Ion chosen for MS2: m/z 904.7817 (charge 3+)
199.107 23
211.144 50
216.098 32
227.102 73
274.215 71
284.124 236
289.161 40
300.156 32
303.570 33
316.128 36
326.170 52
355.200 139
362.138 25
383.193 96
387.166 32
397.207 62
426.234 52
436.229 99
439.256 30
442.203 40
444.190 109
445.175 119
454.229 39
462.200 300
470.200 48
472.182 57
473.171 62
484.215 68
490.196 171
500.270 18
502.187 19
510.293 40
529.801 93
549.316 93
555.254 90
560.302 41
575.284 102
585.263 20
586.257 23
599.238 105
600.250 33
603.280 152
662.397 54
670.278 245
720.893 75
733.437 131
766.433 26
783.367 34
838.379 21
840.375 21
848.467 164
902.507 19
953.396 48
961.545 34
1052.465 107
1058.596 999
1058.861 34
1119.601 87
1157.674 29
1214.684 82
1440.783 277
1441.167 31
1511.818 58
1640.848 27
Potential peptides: {"QC[+47.9847]PIIDPAWEAPEGVPIDAIIFGGR": "85%"}
Modifications: trioxidation on C2
Molecular formula: C122H186N30O38S
Theoretical neutral mass: 2711.3265 Da
Explained intensity: 73%
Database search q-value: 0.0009
Taxon: Bos taurus
Precursor neutral mass: 2711.323 Da
Peak labels: 199.107 [PE-CO internal] | 211.144 [PI internal] | 227.102 [PE internal] | 284.124 [DPA internal] | 289.161 [y3] | 300.156 [IDA internal] | 316.128 [WE internal] | 326.170 [IDP internal] | 362.138 [C[+47.9847]PI internal] | 383.193 [PEGV internal] | 387.166 [AWE internal] | 397.207 [IDPA internal] | 436.229 [y4] | 439.256 [PIID internal] | 462.200 [a4] | 470.200 [DPAW internal] | 472.182 [b4-H2O] | 473.171 [b4-NH3] | 484.215 [PAWE internal] | 490.196 [b4] | 510.293 [PIDAI internal] | 529.801 [y10++] | 549.316 [y5] | 555.254 [PAWEA internal] | 575.284 [a5] | 585.263 [b5-H2O] | 586.257 [b5-NH3] | 603.280 [b5] | 662.397 [y6] | 720.893 [y14++] | 733.437 [y7] | 848.467 [y8] | 961.545 [y9] | 1058.596 [y10] | 1157.674 [y11] | 1214.684 [y12] | 1440.783 [y14] | 1511.818 [y15] | 1640.848 [y16]

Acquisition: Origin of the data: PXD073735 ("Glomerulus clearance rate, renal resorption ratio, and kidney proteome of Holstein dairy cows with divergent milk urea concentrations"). The origin of the sample is Bos taurus. Kidney cortex and medulla powder was lysed, separated by SDS-PAGE, and each lane cut into 10 slices for in-gel trypsin digestion. Peptides were run on EASY-nLC 1200 C18 nanoLC with a Q Exactive HF Orbitrap; slice data merged per animal. The sample: strain: German Holstein; material: kidney cortex and medulla; medium: total mixed ration, 15% crude protein. The digesting enzyme was trypsin. Instrument for these spectra: Q Exactive HF.